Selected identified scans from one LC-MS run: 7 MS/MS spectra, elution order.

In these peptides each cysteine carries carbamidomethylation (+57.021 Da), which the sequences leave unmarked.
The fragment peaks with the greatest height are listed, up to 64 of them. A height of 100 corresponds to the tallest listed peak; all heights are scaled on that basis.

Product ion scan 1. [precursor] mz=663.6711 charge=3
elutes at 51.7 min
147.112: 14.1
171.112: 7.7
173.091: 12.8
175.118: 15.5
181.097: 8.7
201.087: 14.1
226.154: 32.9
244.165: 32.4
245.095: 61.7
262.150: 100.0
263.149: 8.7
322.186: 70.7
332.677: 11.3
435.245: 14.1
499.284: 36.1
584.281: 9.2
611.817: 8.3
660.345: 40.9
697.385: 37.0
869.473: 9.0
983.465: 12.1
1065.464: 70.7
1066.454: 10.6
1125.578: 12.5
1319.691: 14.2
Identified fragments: y1 = 147.112; a2 = 173.091; b2 = 201.087; y2-H2O = 226.154; y2 = 244.165; y5 = 499.284; y12++ = 611.817; y13++ = 660.345; y7 = 697.385; y11 = 1125.578; y13 = 1319.691
Peptide call: AEPM[Oxidation]PKPPPETTPTPGTPK (prob. 0.90)
Molecular formula: C88H141N21O29S | Calculated monoisotopic mass: 1987.9925 Da

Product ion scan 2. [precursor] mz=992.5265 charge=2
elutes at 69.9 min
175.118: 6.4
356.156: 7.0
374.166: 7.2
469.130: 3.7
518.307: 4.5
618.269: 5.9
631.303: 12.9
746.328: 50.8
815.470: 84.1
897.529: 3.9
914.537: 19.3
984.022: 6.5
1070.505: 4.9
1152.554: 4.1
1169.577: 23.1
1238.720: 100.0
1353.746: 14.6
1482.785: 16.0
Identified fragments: y1 = 175.118; b5-H2O = 356.156; b5 = 374.166; y4 = 518.307; b7 = 631.303; b8 = 746.328; y7 = 815.470; y8 = 914.537; b11 = 1070.505; b12-NH3 = 1152.554; b12 = 1169.577; y11 = 1238.720; y12 = 1353.746; y13 = 1482.785
Peptide call: GASGTKEDPNLVPSITNKR (prob. 0.90)
Molecular formula: C83H142N26O30 | Calculated monoisotopic mass: 1983.0385 Da

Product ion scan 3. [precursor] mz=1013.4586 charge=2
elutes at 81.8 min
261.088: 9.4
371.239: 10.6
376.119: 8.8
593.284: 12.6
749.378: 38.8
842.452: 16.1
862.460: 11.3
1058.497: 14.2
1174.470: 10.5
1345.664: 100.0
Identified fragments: b2 = 261.088; b3 = 376.119; y6 = 593.284; y8 = 749.378; y9 = 862.460; y15 = 1345.664
Peptide call: MEDASFPSGGNAIGVNSASSK (prob. 0.90)
Molecular formula: C83H132N24O33S | Calculated monoisotopic mass: 2024.9109 Da

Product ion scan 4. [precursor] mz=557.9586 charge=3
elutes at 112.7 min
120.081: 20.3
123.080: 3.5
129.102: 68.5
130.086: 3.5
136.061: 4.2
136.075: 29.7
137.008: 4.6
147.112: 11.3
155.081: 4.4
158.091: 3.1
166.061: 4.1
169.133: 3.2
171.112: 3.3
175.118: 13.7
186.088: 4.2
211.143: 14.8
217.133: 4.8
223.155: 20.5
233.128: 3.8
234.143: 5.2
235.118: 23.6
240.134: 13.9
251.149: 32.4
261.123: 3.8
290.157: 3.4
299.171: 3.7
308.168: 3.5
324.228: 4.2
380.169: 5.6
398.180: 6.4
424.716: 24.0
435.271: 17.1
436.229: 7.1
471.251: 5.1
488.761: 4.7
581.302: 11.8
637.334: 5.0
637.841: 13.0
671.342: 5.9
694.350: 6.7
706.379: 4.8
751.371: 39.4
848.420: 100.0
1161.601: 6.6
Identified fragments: immonium F = 120.081; immonium Y = 136.075; internal PG = 155.081; y1-NH3 = 158.091; internal LG = 171.112; y1 = 175.118; internal GQ = 186.088; internal HL-CO = 223.155; a2 = 233.128; internal PH = 235.118; internal HL = 251.149; b2 = 261.123; internal LGQ = 299.171; internal HLG = 308.168; b3-H2O = 380.169; b3 = 398.180; y8++ = 424.716; y3 = 435.271; internal HLGQ = 436.229; y13+++ = 471.251; y9++ = 488.761; y11++ = 581.302; y5 = 637.334; y12++ = 637.841; y6 = 694.350; y13++ = 706.379; y7 = 751.371; y8 = 848.420; y11 = 1161.601
Peptide call: YPHLGQKPGGSDFLR (prob. 0.99)
Molecular formula: C76H114N22O21 | Calculated monoisotopic mass: 1670.8529 Da

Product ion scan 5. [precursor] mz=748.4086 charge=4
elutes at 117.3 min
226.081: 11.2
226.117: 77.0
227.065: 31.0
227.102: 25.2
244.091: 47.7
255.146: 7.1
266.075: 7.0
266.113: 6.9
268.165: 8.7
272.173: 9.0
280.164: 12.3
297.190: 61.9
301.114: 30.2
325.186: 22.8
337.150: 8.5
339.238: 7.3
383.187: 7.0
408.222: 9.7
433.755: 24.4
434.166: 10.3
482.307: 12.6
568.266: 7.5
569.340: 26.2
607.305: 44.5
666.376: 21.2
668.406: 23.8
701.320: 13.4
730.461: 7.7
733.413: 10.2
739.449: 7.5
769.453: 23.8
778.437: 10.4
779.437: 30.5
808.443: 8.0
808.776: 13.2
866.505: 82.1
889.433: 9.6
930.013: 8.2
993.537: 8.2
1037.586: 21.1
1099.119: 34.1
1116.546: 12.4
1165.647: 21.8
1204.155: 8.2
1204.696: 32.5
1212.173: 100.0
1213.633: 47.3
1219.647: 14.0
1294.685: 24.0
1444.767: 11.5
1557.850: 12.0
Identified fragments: b2-H2O = 226.081; internal PQ = 226.117; b2-NH3 = 227.065; internal PE = 227.102; b2 = 244.091; y2-NH3 = 255.146; internal PAV = 268.165; y2 = 272.173; b3 = 301.114; internal GPAV = 325.186; internal PLK = 339.238; y8++ = 433.755; y4 = 482.307; b6 = 568.266; y5 = 569.340; internal PEPLKT = 666.376; y6 = 668.406; y7 = 769.453; y14-NH3++ = 778.437; y22+++ = 808.443; y22+++ M+1 = 808.776; y8 = 866.505; y17++ = 930.013; y20++ = 1099.119; y11 = 1204.696; y22++ = 1212.173; b25-H2O++ = 1294.685
Peptide call: DQGPAVPEPLKTQGPRDPQLPTVSPLPR (prob. 0.90)
Molecular formula: C132H216N38O41 | Calculated monoisotopic mass: 2989.5985 Da

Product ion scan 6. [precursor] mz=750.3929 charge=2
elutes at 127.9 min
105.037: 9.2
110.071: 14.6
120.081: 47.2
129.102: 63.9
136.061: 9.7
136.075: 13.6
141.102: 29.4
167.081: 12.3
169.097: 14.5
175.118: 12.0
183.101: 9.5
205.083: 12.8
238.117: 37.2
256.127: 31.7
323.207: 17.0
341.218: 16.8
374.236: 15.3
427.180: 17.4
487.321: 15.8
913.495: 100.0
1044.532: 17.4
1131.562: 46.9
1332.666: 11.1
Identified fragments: y1-H2O = 129.102; a2 = 141.102; b2 = 169.097; b3-H2O = 238.117; b3 = 256.127; internal LNL = 341.218; y3 = 374.236; internal PDVD = 427.180; y4 = 487.321; y8 = 913.495; y9 = 1044.532; y10 = 1131.562
Peptide call: APSISMPDVDLNLK (prob. 0.99)
Molecular formula: C65H110N16O22S | Calculated monoisotopic mass: 1498.7701 Da

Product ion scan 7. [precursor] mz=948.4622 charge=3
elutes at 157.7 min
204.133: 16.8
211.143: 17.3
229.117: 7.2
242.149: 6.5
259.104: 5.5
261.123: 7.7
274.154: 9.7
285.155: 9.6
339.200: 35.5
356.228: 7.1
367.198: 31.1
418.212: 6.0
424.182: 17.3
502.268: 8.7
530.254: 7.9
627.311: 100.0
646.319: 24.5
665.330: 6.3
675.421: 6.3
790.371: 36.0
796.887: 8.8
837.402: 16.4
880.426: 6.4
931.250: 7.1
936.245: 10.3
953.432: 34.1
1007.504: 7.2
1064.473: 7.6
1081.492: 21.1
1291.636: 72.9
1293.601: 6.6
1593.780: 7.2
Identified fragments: y2 = 204.133; internal PL = 211.143; internal VE = 229.117; internal LQ = 242.149; internal GNS = 259.104; internal YP = 261.123; b3 = 285.155; internal PLQ = 339.200; y3 = 367.198; internal YYP = 424.182; y4 = 530.254; y5 = 627.311; y10++ = 646.319; internal PLQYY = 665.330; y6 = 790.371; y13++ = 796.887; b8 = 880.426; y7 = 953.432; y8-NH3 = 1064.473; y8 = 1081.492; y10 = 1291.636
Peptide call: IGNVEYFGLGNSPGFPLQYYPYYGK (prob. 0.90)
Molecular formula: C138H187N29O37 | Calculated monoisotopic mass: 2842.3643 Da

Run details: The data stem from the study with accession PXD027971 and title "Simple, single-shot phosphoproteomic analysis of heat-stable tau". Species listed for the study: Macaca mulatta and Rattus norvegicus. Sample details: material: dorsolateral prefrontal cortex; time: 7 years of age; age group: young; extract: heat-stable fraction, total lysate (unenriched). The enzyme used for digestion was trypsin. The instrument was Q Exactive.